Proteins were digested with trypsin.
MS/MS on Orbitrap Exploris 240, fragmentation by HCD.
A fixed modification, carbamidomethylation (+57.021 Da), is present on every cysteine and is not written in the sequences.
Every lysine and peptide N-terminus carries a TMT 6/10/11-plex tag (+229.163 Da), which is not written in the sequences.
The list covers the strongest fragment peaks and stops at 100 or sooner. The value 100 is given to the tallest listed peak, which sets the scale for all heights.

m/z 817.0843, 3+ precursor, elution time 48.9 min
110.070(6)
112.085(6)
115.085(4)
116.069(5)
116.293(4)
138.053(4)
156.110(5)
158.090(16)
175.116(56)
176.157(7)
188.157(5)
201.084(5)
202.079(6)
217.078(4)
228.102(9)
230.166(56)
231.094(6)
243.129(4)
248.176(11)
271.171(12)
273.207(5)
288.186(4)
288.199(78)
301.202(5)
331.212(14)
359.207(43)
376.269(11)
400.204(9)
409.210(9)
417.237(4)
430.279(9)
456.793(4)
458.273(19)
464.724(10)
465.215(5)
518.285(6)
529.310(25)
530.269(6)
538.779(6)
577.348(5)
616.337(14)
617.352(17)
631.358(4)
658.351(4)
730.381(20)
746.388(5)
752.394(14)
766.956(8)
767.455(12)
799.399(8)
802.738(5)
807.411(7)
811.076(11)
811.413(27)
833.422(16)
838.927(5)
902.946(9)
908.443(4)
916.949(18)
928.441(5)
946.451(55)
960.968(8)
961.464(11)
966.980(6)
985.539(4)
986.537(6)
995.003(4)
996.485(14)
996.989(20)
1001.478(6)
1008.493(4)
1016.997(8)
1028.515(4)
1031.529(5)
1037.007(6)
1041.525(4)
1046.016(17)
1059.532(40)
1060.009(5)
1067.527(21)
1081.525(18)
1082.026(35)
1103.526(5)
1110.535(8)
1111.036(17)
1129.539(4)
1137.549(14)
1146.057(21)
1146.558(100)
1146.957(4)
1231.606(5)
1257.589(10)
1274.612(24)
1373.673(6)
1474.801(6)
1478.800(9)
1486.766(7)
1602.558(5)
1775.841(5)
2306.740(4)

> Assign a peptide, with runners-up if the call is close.
EVASNSELVQSSRSEVTELR 0.99

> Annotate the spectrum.
y1 (175.116); y2 (288.199); y3 (417.237); y4 (518.285); y5 (617.352); y6 (746.388); y7 (833.422); y9^2 (538.779); y13^2 (752.394); y17^2 (960.968); y18^2 (996.485); y19^2 (1046.016); b1 (359.207); b2 (458.273); b3 (529.310); b4 (616.337); b5 (730.381); b7 (946.451); b8 (1059.532); b11 (1373.673); b15^2 (916.949); b17^2 (1016.997); b18^2 (1081.525); y1-NH3 (158.090); y2-NH3 (271.171); y9-NH3^2 (530.269); y10-NH3 (1146.558); y11-NH3 (1274.612); y13-NH3 (1486.766); y19-H2O^2 (1037.007); b6-H2O (799.399); b7-H2O (928.441); b8-H2O (1041.525); b15-NH3^2 (908.443); b17-NH3^2 (1008.493); a1 (331.212); a2 (430.279); parent-H2O^3 (811.076); parent-NH3^3 (811.413); int. SN (202.079); int. SE (217.078); int. TE (231.094); int. EL (243.129); immonium R-NH3 (112.085); whole tag (230.166); y17^2 13C (961.464); y18^2 13C (996.989); b18^2 13C (1082.026)

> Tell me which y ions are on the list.
y1, y2, y3, y4, y5, y6, y7, y9, y13, y17, y18 and y19.

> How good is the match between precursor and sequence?
Referenced to the computed m/z of 817.0959, the error is -14.2 ppm.